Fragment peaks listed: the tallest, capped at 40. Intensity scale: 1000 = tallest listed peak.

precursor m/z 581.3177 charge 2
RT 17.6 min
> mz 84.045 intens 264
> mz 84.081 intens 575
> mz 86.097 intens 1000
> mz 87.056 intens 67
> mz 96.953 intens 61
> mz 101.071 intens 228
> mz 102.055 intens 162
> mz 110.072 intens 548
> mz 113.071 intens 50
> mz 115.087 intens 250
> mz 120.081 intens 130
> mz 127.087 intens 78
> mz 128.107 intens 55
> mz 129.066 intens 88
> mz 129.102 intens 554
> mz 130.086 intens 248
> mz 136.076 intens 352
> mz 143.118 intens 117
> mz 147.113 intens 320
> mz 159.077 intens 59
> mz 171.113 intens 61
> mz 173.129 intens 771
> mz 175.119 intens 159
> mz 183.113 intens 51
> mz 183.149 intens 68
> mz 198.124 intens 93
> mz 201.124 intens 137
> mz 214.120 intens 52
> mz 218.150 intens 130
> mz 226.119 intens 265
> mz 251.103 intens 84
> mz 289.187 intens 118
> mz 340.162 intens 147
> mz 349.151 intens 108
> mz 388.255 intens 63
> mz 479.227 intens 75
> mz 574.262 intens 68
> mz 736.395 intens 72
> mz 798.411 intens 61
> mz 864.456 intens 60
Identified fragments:
ion	m/z
y1 +K	147.113
y2 +A	218.150
y3 +A	289.187
y4 +V	388.255
y7 +NYA	736.395
y8 +Q	864.456
b2 +TV	201.124
y1-18	129.102
y1-17	130.086
b2-18	183.113
a2	173.129
internal-PQN	340.162
internal-NYA	349.151
internal-PQNYA	574.262
Imm-Q-17	84.045
Imm-K-17	84.081
Imm-N	87.056
Imm-Q	101.071
Imm-Y	136.076
Candidates: {"TVPQNYAVAAK": "99%"}
Modifications: none | Formula: C52H84N14O16 | Theoretical neutral mass: 1160.6190 Da | Mass error: +1.6 ppm | Intensity explained: 55% | Bonds covered: 7 of 10 | Measured neutral mass: 1160.621 Da | Cleavage: one end was not made by the enzyme | Order not fixed by the main ion series: T1-V2, N5-A7

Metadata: The peptides come from proteins digested with trypsin. The peptide ions were fragmented by HCD.